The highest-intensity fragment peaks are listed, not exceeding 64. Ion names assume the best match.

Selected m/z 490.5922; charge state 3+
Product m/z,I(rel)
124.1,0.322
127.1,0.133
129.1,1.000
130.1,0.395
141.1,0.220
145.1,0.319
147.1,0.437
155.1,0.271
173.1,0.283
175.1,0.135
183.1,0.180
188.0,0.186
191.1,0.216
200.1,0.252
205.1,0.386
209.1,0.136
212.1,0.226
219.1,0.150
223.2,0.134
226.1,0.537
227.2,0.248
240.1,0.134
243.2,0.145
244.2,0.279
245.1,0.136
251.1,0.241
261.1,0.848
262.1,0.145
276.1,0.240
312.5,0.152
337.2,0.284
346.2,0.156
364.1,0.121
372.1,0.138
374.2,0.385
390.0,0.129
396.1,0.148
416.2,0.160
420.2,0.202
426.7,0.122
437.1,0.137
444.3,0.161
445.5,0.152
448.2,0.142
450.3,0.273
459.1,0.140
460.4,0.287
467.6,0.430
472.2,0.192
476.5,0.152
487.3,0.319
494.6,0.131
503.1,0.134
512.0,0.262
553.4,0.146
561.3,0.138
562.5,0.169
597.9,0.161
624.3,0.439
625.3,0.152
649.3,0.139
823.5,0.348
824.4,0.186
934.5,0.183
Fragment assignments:
147.1 → y1 +K
261.1 → y2 +N
374.2 → y3 +L
487.3 → y4 +L
624.3 → y5 +H
823.5 → y7 +AQ
476.5 → y8^2 +Q
512.0 → y9^2 +A
562.5 → y10^2 +T
597.9 → y11^2 +A
276.1 → b3 +AGM(ox)
448.2 → b5 +AT
934.5 → y8-NH3
420.2 → a5
129.1 → b2 or y1-H2O
244.2 → y4^2 or y2-NH3
625.3 → y5+i
824.4 → y7+i
First choice: AGM(ox)ATAQAQHLLNK (99%)
Calculated mass: 1468.7456 Da
Mass error: +6.2 ppm
Explained intensity: 39%
Cleavages seen: 10 of 13
Neutral mass: 1468.755 Da

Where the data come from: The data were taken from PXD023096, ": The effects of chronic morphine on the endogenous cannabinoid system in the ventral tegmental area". Biological source: Rattus norvegicus. The instrument in this experiment was Orbitrap Fusion Lumos. Expect fragment mass errors of up to 0.5 m/z.